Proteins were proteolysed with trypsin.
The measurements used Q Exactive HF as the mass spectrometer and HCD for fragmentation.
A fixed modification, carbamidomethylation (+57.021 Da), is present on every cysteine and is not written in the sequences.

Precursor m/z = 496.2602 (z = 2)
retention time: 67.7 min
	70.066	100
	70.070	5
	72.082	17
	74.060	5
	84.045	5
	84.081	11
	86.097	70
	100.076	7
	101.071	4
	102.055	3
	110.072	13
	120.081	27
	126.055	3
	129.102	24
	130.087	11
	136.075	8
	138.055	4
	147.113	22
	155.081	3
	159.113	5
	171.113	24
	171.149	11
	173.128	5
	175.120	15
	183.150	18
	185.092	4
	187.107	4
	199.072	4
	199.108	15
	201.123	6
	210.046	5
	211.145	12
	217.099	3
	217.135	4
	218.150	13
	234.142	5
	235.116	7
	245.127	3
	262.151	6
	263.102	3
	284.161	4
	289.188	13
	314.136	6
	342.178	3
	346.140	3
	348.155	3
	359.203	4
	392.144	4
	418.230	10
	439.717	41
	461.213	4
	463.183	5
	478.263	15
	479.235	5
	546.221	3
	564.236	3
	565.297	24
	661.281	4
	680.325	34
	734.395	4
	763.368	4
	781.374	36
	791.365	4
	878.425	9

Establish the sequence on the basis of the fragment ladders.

The precursor sits at m/z 496.2602 with charge 2+, so the neutral mass is 990.506 Da.

Here is the y series, read from the C-terminus and starting from water plus a proton (19.018):
y1 147.113: +128.095 = K
y2 218.150: +71.037 = A
y3 289.188: +71.038 = A
y4 418.230: +129.042 = E
y5 565.297: +147.067 = F
y6 680.325: +115.028 = a mass that would fit D
y7 781.374: +101.049 = T
y8 878.425: +97.051 = P
From: last y ion; to: whole peptide (MH+); difference: 113.09 = L/I

Putting the steps together: LPT[115.028 Da]FEAAK. This is not a full sequence. Any L could be I.

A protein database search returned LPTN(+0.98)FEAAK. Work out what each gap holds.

N(+0.98) accounts for the 115.028 gap (calc. 115.027).
The whole peptide comes to 990.502 Da, against 990.506 measured.

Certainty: almost certain
Annotated peaks:
| m/z | ion |
|---|---|
| 147.113 | y1 |
| 218.150 | y2 |
| 289.188 | y3 |
| 418.230 | y4 |
| 565.297 | y5 |
| 680.325 | y6 |
| 781.374 | y7 |
| 878.425 | y8 |
| 439.717 | y8++ |
| 211.145 | b2 |
| 129.102 | y1-H2O |
| 130.087 | y1-NH3 |
| 201.123 | y2-NH3 |
| 763.368 | y7-H2O |
| 183.150 | a2 |
| 171.113 | int PT-CO |
| 199.108 | int PT |
| 263.102 | int N(+0.98)F |
| 314.136 | int PTN(+0.98) |
| 348.155 | int FEA |
| 392.144 | int N(+0.98)FE |
| 463.183 | int N(+0.98)FEA |
| 661.281 | int PTN(+0.98)FEA |
| 70.066 | immonium P |
| 74.060 | immonium T |
| 84.045 | immonium E-H2O |
| 84.081 | immonium K-NH3 |
| 86.097 | immonium L/I |
| 102.055 | immonium E |
| 120.081 | immonium F |